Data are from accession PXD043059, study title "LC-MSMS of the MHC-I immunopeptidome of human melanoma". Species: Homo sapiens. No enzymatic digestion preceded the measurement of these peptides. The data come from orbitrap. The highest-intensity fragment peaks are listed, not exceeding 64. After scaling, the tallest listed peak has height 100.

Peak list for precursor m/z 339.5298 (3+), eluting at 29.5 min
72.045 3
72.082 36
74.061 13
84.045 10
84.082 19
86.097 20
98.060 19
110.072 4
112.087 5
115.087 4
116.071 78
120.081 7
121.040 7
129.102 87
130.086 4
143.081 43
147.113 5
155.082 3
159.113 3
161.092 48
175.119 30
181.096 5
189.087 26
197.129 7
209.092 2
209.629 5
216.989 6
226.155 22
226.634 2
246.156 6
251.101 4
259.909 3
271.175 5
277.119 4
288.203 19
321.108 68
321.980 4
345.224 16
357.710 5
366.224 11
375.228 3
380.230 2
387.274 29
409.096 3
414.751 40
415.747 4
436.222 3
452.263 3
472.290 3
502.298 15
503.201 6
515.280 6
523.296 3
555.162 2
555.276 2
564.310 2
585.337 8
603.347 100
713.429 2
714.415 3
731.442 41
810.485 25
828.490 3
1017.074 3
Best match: STPKTDVLR
Confidence in the match: 99%
Calculated monoisotopic mass: 1015.5662 Da | Cleavages seen: 7 of 8 | Organism: Homo sapiens | Neutral mass: 1015.568 Da | Stretches of unproven order: S1-T2
Assigned peaks: 72.082: imm V, 74.061: imm T, 84.082: imm K-NH3, 86.097: imm L/I, 112.087: imm R-NH3, 161.092: a2, 175.119: y1, 189.087: b2, 226.155: internal-PK, 271.175: y2-NH3, 288.203: y2, 357.710: y6-NH3 2+, 366.224: y6 2+, 387.274: y3, 414.751: y7 2+, 502.298: y4, 515.280: b5, 585.337: y5-H2O, 603.347: y5, 713.429: y6-H2O, 714.415: y6-NH3, 731.442: y6, 810.485: y7-H2O, 828.490: y7